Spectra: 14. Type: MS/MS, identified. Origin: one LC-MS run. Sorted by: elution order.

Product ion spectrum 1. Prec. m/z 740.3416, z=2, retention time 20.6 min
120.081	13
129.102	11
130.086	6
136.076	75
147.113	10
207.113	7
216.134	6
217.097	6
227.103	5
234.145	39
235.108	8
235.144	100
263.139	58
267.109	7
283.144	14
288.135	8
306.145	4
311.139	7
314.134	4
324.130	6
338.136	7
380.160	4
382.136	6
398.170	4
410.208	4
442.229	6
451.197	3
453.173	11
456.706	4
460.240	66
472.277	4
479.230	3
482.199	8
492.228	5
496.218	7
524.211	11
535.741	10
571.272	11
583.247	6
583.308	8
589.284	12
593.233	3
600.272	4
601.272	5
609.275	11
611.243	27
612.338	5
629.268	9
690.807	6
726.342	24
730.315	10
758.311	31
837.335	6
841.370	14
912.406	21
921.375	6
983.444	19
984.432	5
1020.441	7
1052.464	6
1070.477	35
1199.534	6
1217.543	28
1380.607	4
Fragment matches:
y(1) +K: 147.113
y(2) +S: 234.145
y(4) +PE: 460.240
y(5) +E: 589.284
y(6) +H: 726.342
y(7) +D: 841.370
y(8) +A: 912.406
y(8)++: 456.706
y(9) +A: 983.444
y(9)++: 492.228
y(10) +S: 1070.477
y(10)++: 535.741
y(11) +F: 1217.543
y(11)++: 609.275
y(12) +Y: 1380.607
y(12)++: 690.807
b(2) +VY: 263.139
b(3) +F: 410.208
b(9): 1020.441
y(1)-H2O: 129.102
y(1)-NH3: 130.086
y(2)-H2O: 216.134
y(4)-H2O: 442.229
y(5)-H2O: 571.272
y(10)-H2O: 1052.464
y(11)-H2O: 1199.534
y(11)-H2O++: 600.272
b(4)-H2O: 479.230
a(2): 235.144
int FS-CO: 207.113
int FS-H2O: 217.097
int EP: 227.103
int FS: 235.108
int HE: 267.109
int YF-CO: 283.144
int FSA-H2O: 288.135
int FSA: 306.145
int YF: 311.139
int PES: 314.134
int ADH: 324.130
int YFS-H2O: 380.160
int DHE: 382.136
int YFS: 398.170
int ADHE: 453.173
imm(F): 120.081
imm(Y): 136.076
Proposed sequence: VYFSAADHEPESK
Probability correct: 0.99
Other candidates: none
Mods: none
Monoisotopic mass: 1478.6678 Da
Bonds covered: 11 of 12
Order taken from the database: P10-E11

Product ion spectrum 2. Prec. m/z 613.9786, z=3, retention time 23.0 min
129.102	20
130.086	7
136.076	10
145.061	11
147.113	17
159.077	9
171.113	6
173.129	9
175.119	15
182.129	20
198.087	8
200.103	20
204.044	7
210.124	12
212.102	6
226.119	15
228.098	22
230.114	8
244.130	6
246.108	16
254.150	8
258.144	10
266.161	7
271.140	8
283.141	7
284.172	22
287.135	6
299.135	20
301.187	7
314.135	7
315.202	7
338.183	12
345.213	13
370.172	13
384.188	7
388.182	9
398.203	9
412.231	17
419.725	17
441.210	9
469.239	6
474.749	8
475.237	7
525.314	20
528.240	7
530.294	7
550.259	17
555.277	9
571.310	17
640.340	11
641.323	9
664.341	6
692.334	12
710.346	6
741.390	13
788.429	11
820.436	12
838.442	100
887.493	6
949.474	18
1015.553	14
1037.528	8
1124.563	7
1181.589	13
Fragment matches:
y(1) +K: 147.113
y(2) +H: 284.172
y(4) +GA: 412.231
y(5) +L: 525.314
y(6) +D: 640.340
y(7) +T: 741.390
y(8) +P: 838.442
y(8)++: 419.725
y(10) +AQ: 1037.528
y(11) +S: 1124.563
y(12) +G: 1181.589
b(2) +SG: 145.061
b(3) +T: 246.108
b(5) +AA: 388.182
y(1)-H2O: 129.102
y(1)-NH3: 130.086
y(2)-H2O: 266.161
y(3)-NH3: 338.183
y(8)-H2O: 820.436
y(9)-NH3: 949.474
y(9)-H2O++: 474.749
y(9)-NH3++: 475.237
b(3)-H2O: 228.098
b(4)-H2O: 299.135
b(5)-H2O: 370.172
b(6)-H2O: 441.210
b(7)-H2O: 528.240
b(8)-H2O: 641.323
int GT: 159.077
int LG: 171.113
int AQ: 200.103
int GTA-H2O: 212.102
int QP: 226.119
int GTA: 230.114
int TAA: 244.130
int SLG: 258.144
int SAQ: 287.135
int PTD: 314.135
int SAQP: 384.188
int AQPT: 398.203
int PTDLGA: 555.277
Proposed sequence: SGTAAASLGSAQPTDLGAHK
Probability correct: 0.99
Other candidates: none
Mods: none
Monoisotopic mass: 1838.9123 Da
Bonds covered: 13 of 19
Order taken from the database: S1-G2, A6-L8, A11-Q12, G17-A18

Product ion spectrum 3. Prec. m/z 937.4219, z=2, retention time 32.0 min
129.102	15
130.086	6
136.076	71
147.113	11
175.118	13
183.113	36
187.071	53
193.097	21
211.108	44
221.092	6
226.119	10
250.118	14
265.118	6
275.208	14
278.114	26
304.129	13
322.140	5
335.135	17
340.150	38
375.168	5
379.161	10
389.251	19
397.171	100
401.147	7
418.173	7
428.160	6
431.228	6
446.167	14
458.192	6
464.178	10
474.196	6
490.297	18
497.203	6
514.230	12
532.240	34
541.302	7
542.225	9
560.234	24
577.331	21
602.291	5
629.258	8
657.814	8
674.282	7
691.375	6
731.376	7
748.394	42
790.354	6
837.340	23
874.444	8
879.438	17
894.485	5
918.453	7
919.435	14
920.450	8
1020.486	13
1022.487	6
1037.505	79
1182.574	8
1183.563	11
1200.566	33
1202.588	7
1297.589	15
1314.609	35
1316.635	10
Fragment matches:
y(1) +K: 147.113
y(2) +K: 275.208
y(3) +N: 389.251
y(4) +T: 490.297
y(5) +S: 577.331
y(6) +N: 691.375
y(7) +G: 748.394
y(8) +M: 879.438
y(10) +TG: 1037.505
y(11) +Y: 1200.566
y(12) +N: 1314.609
y(12)++: 657.814
b(2) +[Gln->pyro-Glu]-QV: 211.108
b(3) +E: 340.150
b(4) +G: 397.171
b(5) +Y: 560.234
b(6) +N: 674.282
b(7) +Y: 837.340
y(1)-H2O: 129.102
y(1)-NH3: 130.086
y(9)-H2O: 918.453
y(9)-NH3: 919.435
y(10)-NH3: 1020.486
y(12)-NH3: 1297.589
b(2)-H2O: 193.097
b(3)-H2O: 322.140
b(4)-H2O: 379.161
b(5)-H2O: 542.225
a(2): 183.113
a(5): 532.240
int EG: 187.071
int GY: 221.092
int YN-CO: 250.118
int YT: 265.118
int YN: 278.114
int GYN: 335.135
int STNK: 431.228
int EGYN: 464.178
imm(Y): 136.076
Proposed sequence: [Gln->pyro-Glu]-QVEGYNYTGMGNSTNKK
Probability correct: 0.99
Other candidates: none
Mods: cyclisation to pyroglutamate on the N-terminus
Monoisotopic mass: 1872.8312 Da
Bonds covered: 14 of 16
Order taken from the database: Q1-V2, T8-G9

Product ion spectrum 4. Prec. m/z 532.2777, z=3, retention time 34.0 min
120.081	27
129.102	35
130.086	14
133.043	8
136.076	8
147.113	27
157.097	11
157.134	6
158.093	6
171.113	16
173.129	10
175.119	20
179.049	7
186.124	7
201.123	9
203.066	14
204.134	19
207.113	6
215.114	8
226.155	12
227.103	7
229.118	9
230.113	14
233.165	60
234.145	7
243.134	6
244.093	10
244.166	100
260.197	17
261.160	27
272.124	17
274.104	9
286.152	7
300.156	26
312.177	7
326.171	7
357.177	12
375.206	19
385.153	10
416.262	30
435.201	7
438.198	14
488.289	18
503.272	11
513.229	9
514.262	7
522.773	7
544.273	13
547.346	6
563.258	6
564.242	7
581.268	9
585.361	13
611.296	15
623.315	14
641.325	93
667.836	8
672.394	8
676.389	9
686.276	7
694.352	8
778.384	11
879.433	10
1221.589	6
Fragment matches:
y(1) +K: 147.113
y(2) +G: 204.134
y(6): 544.273
y(7) +P: 641.325
y(8) +H: 778.384
y(9) +T: 879.433
y(13): 1221.589
y(13)++: 611.296
y(14)++ +L: 667.836
b(2) +IF: 261.160
y(1)-H2O: 129.102
y(1)-NH3: 130.086
y(2)-H2O: 186.124
y(7)-H2O: 623.315
a(2): 233.165
int GAD: 244.093
int LGAD: 357.177
int PPAGD: 438.198
imm(F): 120.081
Proposed sequence: IFLGADVTHPPAGDGK
Probability correct: 0.99
Other candidates: none
Mods: none
Monoisotopic mass: 1593.8151 Da
Bonds covered: 8 of 15
Order taken from the database: I1-F2, G4-V7, P11-D14

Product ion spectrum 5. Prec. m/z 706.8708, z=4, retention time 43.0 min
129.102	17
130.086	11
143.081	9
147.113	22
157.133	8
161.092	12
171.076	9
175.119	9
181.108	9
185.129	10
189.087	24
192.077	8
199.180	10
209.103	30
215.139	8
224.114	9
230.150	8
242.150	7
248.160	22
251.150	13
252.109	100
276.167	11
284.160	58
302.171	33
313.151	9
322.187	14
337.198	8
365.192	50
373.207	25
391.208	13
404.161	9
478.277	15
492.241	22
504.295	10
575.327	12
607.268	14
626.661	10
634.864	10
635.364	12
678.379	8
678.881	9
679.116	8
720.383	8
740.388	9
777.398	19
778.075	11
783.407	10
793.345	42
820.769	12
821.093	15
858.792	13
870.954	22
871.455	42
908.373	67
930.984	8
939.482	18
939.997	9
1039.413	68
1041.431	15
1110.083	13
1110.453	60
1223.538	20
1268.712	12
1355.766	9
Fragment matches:
y(1) +K: 147.113
y(2) +T: 248.160
y(11): 1268.712
y(11)++: 634.864
y(12) +S: 1355.766
y(12)++: 678.379
y(16)++: 870.954
y(17)++ +H: 939.482
y(17)+++: 626.661
y(21)++: 1110.083
y(21)+++: 740.388
y(23)+++ +LQ: 820.769
b(2) +[Carbamyl]-AH: 252.109
b(3) +L: 365.192
b(4) +L: 478.277
b(7) +QGG: 720.383
y(1)-H2O: 129.102
y(1)-NH3: 130.086
y(2)-H2O: 230.150
y(7)-NH3: 871.455
y(17)-NH3++: 930.984
a(2): 224.114
a(3): 337.198
y(11)++ isotope: 635.364
y(12)++ isotope: 678.881
Proposed sequence: [Carbamyl]-AHLLQGGNLHGQAESPLGIRPQQMTK
Probability correct: 0.90
Other candidates: none
Mods: carbamylation on the N-terminus
Monoisotopic mass: 2823.4562 Da
Bonds covered: 11 of 25
Order taken from the database: A1-H2, N8-L9, G11-E14, P16-M24

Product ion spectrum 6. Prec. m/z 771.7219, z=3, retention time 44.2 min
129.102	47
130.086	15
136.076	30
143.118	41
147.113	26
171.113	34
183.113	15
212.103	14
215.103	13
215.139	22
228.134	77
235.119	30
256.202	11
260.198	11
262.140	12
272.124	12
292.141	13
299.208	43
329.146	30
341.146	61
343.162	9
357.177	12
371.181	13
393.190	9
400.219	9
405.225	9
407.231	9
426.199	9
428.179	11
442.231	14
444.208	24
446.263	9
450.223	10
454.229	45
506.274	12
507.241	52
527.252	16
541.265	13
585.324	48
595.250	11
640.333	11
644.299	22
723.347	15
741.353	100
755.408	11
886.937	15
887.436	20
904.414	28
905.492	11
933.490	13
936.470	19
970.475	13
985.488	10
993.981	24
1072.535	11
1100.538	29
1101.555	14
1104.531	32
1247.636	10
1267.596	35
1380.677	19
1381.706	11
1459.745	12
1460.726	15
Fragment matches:
y(1) +K: 147.113
y(2) +D: 262.140
y(4) +ST: 450.223
y(5) +G: 507.241
y(6) +H: 644.299
y(7) +P: 741.353
y(7)++: 371.181
y(8) +Y: 904.414
y(10) +SI: 1104.531
y(11) +Y: 1267.596
y(12) +L: 1380.677
y(16)++: 886.937
y(17)++ +V: 936.470
y(18)++ +D: 993.981
y(21)++ +GGV: 1100.538
b(2) +LG: 171.113
b(3) +G: 228.134
b(5) +VD: 442.231
y(1)-H2O: 129.102
y(1)-NH3: 130.086
y(7)-H2O: 723.347
a(2): 143.118
int VD: 215.103
int PH: 235.119
int GVD: 272.124
int GPH: 292.141
int GGVD: 329.146
int TGPH: 393.190
int GPHL: 405.225
int YSIY: 527.252
int PHGSTD: 595.250
imm(Y): 136.076
y(16)++ isotope: 887.436
Proposed sequence: LGGVDVTGPHLYSIYPHGSTDK
Probability correct: 0.99
Other candidates: none
Mods: none
Monoisotopic mass: 2312.1437 Da
Bonds covered: 16 of 21
Order taken from the database: T7-H10, S13-I14, S19-T20

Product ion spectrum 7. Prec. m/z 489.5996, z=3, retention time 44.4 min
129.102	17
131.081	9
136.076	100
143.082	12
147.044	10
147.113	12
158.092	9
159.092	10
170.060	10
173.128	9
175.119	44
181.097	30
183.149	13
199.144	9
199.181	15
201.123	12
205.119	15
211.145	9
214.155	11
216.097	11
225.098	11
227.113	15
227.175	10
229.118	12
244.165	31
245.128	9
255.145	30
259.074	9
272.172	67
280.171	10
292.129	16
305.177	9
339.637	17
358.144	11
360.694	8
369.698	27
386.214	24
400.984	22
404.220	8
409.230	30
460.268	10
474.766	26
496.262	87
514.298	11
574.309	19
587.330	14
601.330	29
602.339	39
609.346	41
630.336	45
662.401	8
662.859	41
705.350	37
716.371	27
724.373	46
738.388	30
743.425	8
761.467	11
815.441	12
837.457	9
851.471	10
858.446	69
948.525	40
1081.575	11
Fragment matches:
y(1) +R: 175.119
y(2) +P: 272.172
y(3) +H: 409.230
y(3)++: 205.119
y(4) +S: 496.262
y(5) +L: 609.346
y(5)++: 305.177
y(6) +D: 724.373
y(7) +L: 837.457
y(9) +PF: 1081.575
y(11)++ +SR: 662.859
b(1) +[Carbamyl]-V: 143.082
b(3) +SR: 386.214
b(5) +PF: 630.336
b(6) +L: 743.425
b(7) +D: 858.446
y(1)-NH3: 158.092
y(2)-NH3: 255.145
a(5): 602.339
int LS-CO: 173.128
int LS: 201.123
int SH: 225.098
int LD: 229.118
int PF: 245.128
Proposed sequence: [Carbamyl]-VSRPFLDLSHPR
Probability correct: 0.99
Other candidates: none
Mods: carbamylation on the N-terminus
Monoisotopic mass: 1465.7790 Da
Bonds covered: 9 of 11
Order taken from the database: S2-R3, P4-F5

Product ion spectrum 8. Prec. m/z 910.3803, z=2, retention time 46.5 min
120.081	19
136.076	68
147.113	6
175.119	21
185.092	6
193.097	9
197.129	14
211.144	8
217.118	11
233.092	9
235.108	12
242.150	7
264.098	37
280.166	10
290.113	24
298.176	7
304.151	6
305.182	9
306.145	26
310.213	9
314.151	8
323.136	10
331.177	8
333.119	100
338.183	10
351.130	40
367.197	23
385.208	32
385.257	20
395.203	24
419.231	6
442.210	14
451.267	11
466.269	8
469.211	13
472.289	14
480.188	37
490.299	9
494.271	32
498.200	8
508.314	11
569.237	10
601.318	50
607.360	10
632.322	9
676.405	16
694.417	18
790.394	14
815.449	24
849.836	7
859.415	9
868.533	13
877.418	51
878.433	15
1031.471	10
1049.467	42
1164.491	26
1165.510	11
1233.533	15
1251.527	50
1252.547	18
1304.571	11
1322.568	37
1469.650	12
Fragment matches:
y(1) +R: 175.119
y(3) +PL: 385.257
y(4) +S: 472.289
y(5) +C[Carbamidomethyl]: 632.322
y(7) +GT: 790.394
y(8) +S: 877.418
y(10) +GD: 1049.467
y(11) +D: 1164.491
y(12) +S: 1251.527
y(13) +A: 1322.568
y(14) +F: 1469.650
b(2) +[Carbamyl]-GY: 264.098
b(3) +S: 351.130
b(4) +F: 498.200
b(5) +A: 569.237
y(8)-H2O: 859.415
y(10)-H2O: 1031.471
y(12)-H2O: 1233.533
y(13)-H2O: 1304.571
b(3)-H2O: 333.119
b(4)-H2O: 480.188
a(3): 323.136
int SP: 185.092
int PL: 211.144
int SF: 235.108
int SPL-H2O: 280.166
int SPL: 298.176
int SFA: 306.145
int YSFA: 469.211
imm(F): 120.081
imm(Y): 136.076
Proposed sequence: [Carbamyl]-GYSFASDGDSGTC[Carbamidomethyl]SPLR
Probability correct: 0.99
Other candidates: none
Mods: carbamylation on the N-terminus and carbamidomethylation on C13
Monoisotopic mass: 1818.7479 Da
Bonds covered: 12 of 16
Order taken from the database: G1-Y2, G8-D9, G11-T12, P15-L16

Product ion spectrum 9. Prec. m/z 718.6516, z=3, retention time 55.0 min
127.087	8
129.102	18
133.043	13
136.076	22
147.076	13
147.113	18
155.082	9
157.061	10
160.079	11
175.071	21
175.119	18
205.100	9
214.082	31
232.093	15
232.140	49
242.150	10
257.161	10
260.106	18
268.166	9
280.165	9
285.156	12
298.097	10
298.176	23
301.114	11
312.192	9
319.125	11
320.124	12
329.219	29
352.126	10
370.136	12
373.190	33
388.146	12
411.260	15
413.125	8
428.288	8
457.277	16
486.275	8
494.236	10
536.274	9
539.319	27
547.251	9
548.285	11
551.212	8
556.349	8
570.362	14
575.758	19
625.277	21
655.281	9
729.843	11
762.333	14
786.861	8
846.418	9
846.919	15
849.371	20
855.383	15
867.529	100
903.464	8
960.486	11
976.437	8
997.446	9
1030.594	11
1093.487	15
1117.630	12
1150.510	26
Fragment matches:
y(1) +R: 175.119
y(2) +G: 232.140
y(4) +FD: 494.236
y(5) +M: 625.277
y(6) +H: 762.333
y(7) +S: 849.371
y(9) +PF: 1093.487
y(9)++: 547.251
y(10) +G: 1150.510
y(10)++: 575.758
y(14)++: 786.861
y(15)++ +H: 855.383
b(3) +[Carbamyl]-AGL: 285.156
a(3): 257.161
int FDG: 320.124
int C[Carbamidomethyl]HD: 413.125
imm(C(cam)): 133.043
Proposed sequence: [Carbamyl]-AGLC[Carbamidomethyl]HDLGHGPFSHMFDGR
Probability correct: 0.99
Other candidates: none
Mods: carbamylation on the N-terminus and carbamidomethylation on C4
Monoisotopic mass: 2152.9320 Da
Bonds covered: 11 of 18
Order taken from the database: A1-L3, D6-H9, P11-F12, F16-D17

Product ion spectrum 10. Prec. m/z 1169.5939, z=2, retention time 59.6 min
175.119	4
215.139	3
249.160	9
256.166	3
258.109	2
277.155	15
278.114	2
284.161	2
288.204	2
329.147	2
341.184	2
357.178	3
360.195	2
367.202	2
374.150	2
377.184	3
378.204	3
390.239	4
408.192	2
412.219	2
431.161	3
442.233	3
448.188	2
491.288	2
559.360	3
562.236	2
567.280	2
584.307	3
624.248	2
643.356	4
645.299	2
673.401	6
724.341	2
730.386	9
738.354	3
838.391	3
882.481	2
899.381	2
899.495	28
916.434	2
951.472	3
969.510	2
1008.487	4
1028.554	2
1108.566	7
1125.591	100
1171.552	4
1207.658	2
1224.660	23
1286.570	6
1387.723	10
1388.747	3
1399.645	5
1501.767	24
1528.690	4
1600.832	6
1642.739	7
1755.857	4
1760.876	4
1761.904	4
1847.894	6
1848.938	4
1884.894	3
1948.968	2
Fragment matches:
y(1) +R: 175.119
y(2) +L: 288.204
y(5) +SAL: 559.360
y(6) +N: 673.401
y(8) +PE: 899.495
y(10) +PE: 1125.591
y(11) +V: 1224.660
y(12) +Y: 1387.723
y(13) +N: 1501.767
y(14) +V: 1600.832
y(15) +C[Carbamidomethyl]: 1760.876
y(16) +S: 1847.894
b(2) +LY: 277.155
b(3) +L: 390.239
b(4) +T: 491.288
b(6) +SC[Carbamidomethyl]: 738.354
y(10)-NH3: 1108.566
a(2): 249.160
int LT: 215.139
int NY: 278.114
int YVP: 360.195
int C[Carbamidomethyl]VN: 374.150
int VNY: 377.184
int YLT: 378.204
int TSC[Carbamidomethyl]V: 448.188
Proposed sequence: LYLTSC[Carbamidomethyl]VNYVPEPENSALLR
Probability correct: 0.99
Other candidates: none
Mods: carbamidomethylation on C6
Monoisotopic mass: 2337.1675 Da
Bonds covered: 14 of 19
Order taken from the database: L1-Y2, P11-E12, P13-E14, S16-L18

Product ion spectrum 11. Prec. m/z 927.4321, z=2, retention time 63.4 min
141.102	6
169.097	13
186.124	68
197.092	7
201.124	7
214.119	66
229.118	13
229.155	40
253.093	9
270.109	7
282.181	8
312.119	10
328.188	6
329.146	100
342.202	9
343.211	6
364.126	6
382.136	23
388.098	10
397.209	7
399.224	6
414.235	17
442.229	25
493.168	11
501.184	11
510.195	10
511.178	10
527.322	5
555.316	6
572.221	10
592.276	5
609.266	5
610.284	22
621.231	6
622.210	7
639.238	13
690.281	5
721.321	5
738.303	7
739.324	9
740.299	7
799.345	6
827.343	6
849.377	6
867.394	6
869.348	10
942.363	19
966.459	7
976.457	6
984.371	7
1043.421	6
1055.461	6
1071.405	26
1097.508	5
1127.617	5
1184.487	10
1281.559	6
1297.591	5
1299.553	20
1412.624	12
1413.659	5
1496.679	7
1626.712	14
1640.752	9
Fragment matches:
y(2) +PI: 229.155
y(5) +HDE: 610.284
y(6) +E: 739.324
y(7) +Q: 867.394
y(8) +V: 966.459
y(9) +M: 1097.508
y(11) +SD: 1299.553
y(12) +L: 1412.624
y(14) +DL: 1640.752
b(2) +NV: 214.119
b(3) +D: 329.146
b(4) +L: 442.229
b(5) +L: 555.316
b(13): 1496.679
y(5)-H2O: 592.276
y(6)-H2O: 721.321
y(7)-H2O: 849.377
y(11)-H2O: 1281.559
b(2)-NH3: 197.092
b(3)-NH3: 312.119
a(2): 186.124
a(4): 414.235
a(5): 527.322
int LS: 201.124
int DL: 229.118
int HD: 253.093
int VDL: 328.188
int DLL: 342.202
int EHD-H2O: 364.126
int EHD: 382.136
int QEHD: 510.195
int EHDE: 511.178
Proposed sequence: NVDLLSDMVQEHDEPI
Probability correct: 0.99
Other candidates: none
Mods: none
Monoisotopic mass: 1852.8513 Da
Bonds covered: 11 of 15
Order taken from the database: N1-V2, S6-D7, H12-D13, P15-I16

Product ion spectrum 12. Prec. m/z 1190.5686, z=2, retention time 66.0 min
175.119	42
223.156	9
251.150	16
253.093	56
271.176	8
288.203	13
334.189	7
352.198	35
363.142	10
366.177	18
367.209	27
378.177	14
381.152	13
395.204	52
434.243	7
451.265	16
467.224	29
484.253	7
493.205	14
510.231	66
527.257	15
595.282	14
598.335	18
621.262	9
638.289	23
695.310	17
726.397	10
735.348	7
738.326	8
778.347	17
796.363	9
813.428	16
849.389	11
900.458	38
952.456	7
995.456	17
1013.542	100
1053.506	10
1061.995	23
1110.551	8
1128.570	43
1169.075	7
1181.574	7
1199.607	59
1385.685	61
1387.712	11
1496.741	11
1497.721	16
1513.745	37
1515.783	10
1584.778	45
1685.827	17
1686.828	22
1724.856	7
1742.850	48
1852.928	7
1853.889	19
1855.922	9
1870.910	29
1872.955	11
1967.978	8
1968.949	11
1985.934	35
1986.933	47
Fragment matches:
y(1) +R: 175.119
y(2) +L: 288.203
y(3) +Y: 451.265
y(4) +F: 598.335
y(5) +Q: 726.397
y(6) +S: 813.428
y(7) +S: 900.458
y(8) +L: 1013.542
y(9) +D: 1128.570
y(10) +A: 1199.607
y(11) +W: 1385.685
y(12) +Q: 1513.745
y(13) +A: 1584.778
y(14) +T: 1685.827
y(15) +G: 1742.850
y(16) +Q: 1870.910
y(17) +D: 1985.934
y(18)++ +H: 1061.995
b(3) +[Carbamyl]-TLH: 395.204
b(4) +D: 510.231
b(5) +Q: 638.289
b(6) +G: 695.310
b(7) +T: 796.363
b(9) +AQ: 995.456
y(2)-NH3: 271.176
y(3)-NH3: 434.243
y(9)-H2O: 1110.551
y(16)-NH3: 1853.889
b(5)-NH3: 621.262
b(7)-H2O: 778.347
b(8)-H2O: 849.389
a(3): 367.209
precursor-H2O++: 1181.574
int LH-CO: 223.156
int LH: 251.150
int HD: 253.093
int LHD: 366.177
int HDQ: 381.152
y(14) isotope: 1686.828
y(17) isotope: 1986.933
Proposed sequence: [Carbamyl]-TLHDQGTAQWADLSSQFYLR
Probability correct: 0.99
Other candidates: none
Mods: carbamylation on the N-terminus
Monoisotopic mass: 2379.1244 Da
Bonds covered: 18 of 19
Order taken from the database: T1-L2

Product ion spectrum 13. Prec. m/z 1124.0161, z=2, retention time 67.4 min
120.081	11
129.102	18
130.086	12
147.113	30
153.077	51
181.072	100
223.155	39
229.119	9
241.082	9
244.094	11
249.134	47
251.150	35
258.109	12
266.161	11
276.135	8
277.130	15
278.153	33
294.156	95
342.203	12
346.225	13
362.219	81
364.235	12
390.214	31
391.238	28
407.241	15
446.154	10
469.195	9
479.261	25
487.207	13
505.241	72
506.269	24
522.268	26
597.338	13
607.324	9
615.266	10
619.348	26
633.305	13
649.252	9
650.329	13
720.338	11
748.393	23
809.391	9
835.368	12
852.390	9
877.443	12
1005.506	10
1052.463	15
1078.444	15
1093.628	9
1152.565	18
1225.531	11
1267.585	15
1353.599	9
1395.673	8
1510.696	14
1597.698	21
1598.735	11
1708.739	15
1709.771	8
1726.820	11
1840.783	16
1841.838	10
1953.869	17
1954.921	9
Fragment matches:
y(1) +K: 147.113
y(2) +M: 278.153
y(3) +L: 391.238
y(4) +D: 506.269
y(5) +L: 619.348
y(6) +E: 748.393
y(7) +E: 877.443
y(8) +Q: 1005.506
y(9) +F: 1152.565
y(10) +D: 1267.585
y(11) +Q: 1395.673
y(12) +D: 1510.696
y(13) +S: 1597.698
y(15) +DQ: 1840.783
y(16) +L: 1953.869
b(1) +[Carbamyl]-H: 181.072
b(2) +L: 294.156
b(3) +L: 407.241
b(4) +D: 522.268
b(5) +Q: 650.329
b(7) +SD: 852.390
y(1)-H2O: 129.102
y(1)-NH3: 130.086
y(14)-NH3: 1708.739
b(5)-NH3: 633.305
b(6)-NH3: 720.338
b(7)-NH3: 835.368
b(9)-NH3: 1078.444
b(10)-NH3: 1225.531
a(1): 153.077
a(2): 266.161
int LD: 229.119
int DQ: 244.094
int QE: 258.109
int FQ: 276.135
int LLD: 342.203
int DQSD: 446.154
int EELD: 487.207
imm(F): 120.081
Proposed sequence: [Carbamyl]-HLLDQSDQDFQEELDLMK
Probability correct: 0.99
Other candidates: none
Mods: carbamylation on the N-terminus
Monoisotopic mass: 2246.0161 Da
Bonds covered: 17 of 17
Order taken from the database: none

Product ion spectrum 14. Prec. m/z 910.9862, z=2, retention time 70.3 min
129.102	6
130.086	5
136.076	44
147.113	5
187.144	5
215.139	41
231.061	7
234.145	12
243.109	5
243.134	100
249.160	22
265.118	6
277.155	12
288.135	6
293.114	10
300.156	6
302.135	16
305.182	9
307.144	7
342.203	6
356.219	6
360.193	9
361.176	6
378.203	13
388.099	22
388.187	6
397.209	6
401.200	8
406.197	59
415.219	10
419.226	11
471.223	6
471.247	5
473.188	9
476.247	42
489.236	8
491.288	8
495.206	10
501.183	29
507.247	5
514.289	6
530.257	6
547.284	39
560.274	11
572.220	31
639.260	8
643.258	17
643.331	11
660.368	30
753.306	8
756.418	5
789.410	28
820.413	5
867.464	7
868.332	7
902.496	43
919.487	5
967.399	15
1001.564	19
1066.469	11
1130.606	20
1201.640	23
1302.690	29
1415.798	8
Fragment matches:
y(1) +K: 147.113
y(2) +S: 234.145
y(3) +A: 305.182
y(4) +N: 419.226
y(5) +G: 476.247
y(6) +A: 547.284
y(7) +L: 660.368
y(8) +E: 789.410
y(9) +L: 902.496
y(10) +V: 1001.564
y(11) +E: 1130.606
y(12) +A: 1201.640
y(13) +T: 1302.690
b(2) +LE: 243.134
b(3) +Y: 406.197
b(7): 820.413
b(8) +V: 919.487
y(1)-H2O: 129.102
y(1)-NH3: 130.086
y(6)-NH3: 530.257
b(3)-H2O: 388.187
a(2): 215.139
a(3): 378.203
int AGN: 243.109
int YL-CO: 249.160
int EY-CO: 265.118
int YL: 277.155
int EY: 293.114
int AEV: 300.156
int TAE: 302.135
int EVL: 342.203
int LEL: 356.219
int LTAE: 415.219
int EVLE: 471.247
int EYLT: 507.247
imm(Y): 136.076
Proposed sequence: LEYLTAEVLELAGNASK
Probability correct: 0.99
Other candidates: none
Mods: none
Monoisotopic mass: 1819.9567 Da
Bonds covered: 15 of 16
Order taken from the database: L1-E2

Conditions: In terms of species, the sample is from Homo sapiens. Sample details: clinical group: histologically normal; time: adult; material: monocytes; extract: basic reversed-phase peptide fractionation; method: basic reversed-phase fractionation, LTQ Orbitrap Elite; fraction: 19. The peptide ions were fragmented by HCD.